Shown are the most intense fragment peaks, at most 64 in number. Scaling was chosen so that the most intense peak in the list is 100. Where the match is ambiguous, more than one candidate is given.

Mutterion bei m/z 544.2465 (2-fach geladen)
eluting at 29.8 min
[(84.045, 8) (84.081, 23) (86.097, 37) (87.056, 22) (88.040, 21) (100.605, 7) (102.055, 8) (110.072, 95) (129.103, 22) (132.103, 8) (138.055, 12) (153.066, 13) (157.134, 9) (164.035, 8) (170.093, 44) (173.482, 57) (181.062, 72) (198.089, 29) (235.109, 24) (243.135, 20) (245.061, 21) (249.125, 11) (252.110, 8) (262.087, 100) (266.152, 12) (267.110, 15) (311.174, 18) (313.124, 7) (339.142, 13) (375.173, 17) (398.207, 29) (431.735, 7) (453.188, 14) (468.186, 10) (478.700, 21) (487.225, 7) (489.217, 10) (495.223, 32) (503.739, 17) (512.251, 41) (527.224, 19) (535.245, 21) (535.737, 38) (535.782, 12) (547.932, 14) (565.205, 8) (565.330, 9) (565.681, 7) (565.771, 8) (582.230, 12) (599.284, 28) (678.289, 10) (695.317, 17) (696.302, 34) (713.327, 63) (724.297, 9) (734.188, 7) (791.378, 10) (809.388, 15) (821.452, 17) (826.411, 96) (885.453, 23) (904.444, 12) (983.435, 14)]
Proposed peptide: NM[Oxidation]LNSNHEL
Confidence in the match: high, 99%
Molecular formula: C43H70N14O17S
Backbone bonds with an ion: 7 of 8
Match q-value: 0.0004
Protein match: Endoplasmic reticulum membrane protein complex subunit 7 (EMC7, Q9NPA0)
Protein positions: 199-207
Stretches of unproven order: H7-E8
Peak annotations: Imm-E-H2O at 84.045; Imm-L/I at 86.097; a1 at 87.056; Imm-E at 102.055; Imm-H at 110.072; y1 at 132.103; b2-CH4SO at 198.089; y2-H2O at 243.135; b2-NH3 at 245.061; internal-NH at 252.110; b2 at 262.087; internal-HE at 267.110; b3-CH4SO at 311.174; internal-SNH at 339.142; b3 at 375.173; y3 at 398.207; internal-NSNH at 453.188; internal-SNHE at 468.186; b8++ at 478.700; y8++ at 487.225; b4 at 489.217; y4-NH3 at 495.223; y4 at 512.251; parent-H2O++ at 535.245; parent-NH3++ at 535.737; y5 at 599.284; y6-H2O at 695.317; y6-NH3 at 696.302; y6 at 713.327; y7-NH3 at 809.388; y7 at 826.411

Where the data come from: Origin (species): Homo sapiens. Sample conditions: run type: fraction series; strain: SK-N-MC expressing HLA-A*02:01; material: cells; health: Ewing sarcoma; treatment: interferon gamma; dose: 100 IU/mL; time: 24 h; extract: HLA class I peptides (bb7.2 immunoprecipitation); fraction: 6. Protease treatment was omitted before the peptides were measured. MS/MS on Orbitrap Fusion, fragmentation by HCD.